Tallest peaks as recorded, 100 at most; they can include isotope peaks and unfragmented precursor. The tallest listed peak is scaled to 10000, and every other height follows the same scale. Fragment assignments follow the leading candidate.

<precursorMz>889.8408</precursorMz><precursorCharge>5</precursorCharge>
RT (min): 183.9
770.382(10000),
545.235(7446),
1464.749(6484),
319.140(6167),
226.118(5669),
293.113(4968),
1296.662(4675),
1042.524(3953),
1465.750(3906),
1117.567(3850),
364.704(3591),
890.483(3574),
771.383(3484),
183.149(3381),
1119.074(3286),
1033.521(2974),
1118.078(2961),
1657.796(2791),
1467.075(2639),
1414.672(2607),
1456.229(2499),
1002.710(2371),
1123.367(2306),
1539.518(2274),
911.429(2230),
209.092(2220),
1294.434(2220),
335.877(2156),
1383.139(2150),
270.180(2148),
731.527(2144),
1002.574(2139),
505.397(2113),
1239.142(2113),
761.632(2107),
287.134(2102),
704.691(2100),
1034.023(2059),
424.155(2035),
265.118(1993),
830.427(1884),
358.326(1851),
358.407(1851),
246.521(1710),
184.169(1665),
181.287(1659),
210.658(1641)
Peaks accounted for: 270.18 b3 | 287.13 int. SQA | 319.14 y2 | 424.16 int. YEM | 545.24 y4 | 770.38 y6 | 771.38 y6 isotope | 1033.52 y17²⁺ | 1034.02 y17²⁺ isotope | 1042.52 b10 | 1117.57 y19²⁺ | 1118.08 y19²⁺ isotope | 1414.67 y11
Proposed sequence: LGVEM(ox)PISQAVYEMLYENKPAPQAILELMERDPKPEHY (55%)

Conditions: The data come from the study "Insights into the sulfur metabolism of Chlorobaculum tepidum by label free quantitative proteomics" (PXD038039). Sample: Chlorobaculum tepidum TLS. Recorded for this sample: material: whole cell lysate; time: 40 hours post incubation. Proteins were digested with trypsin. Fragmentation = HCD.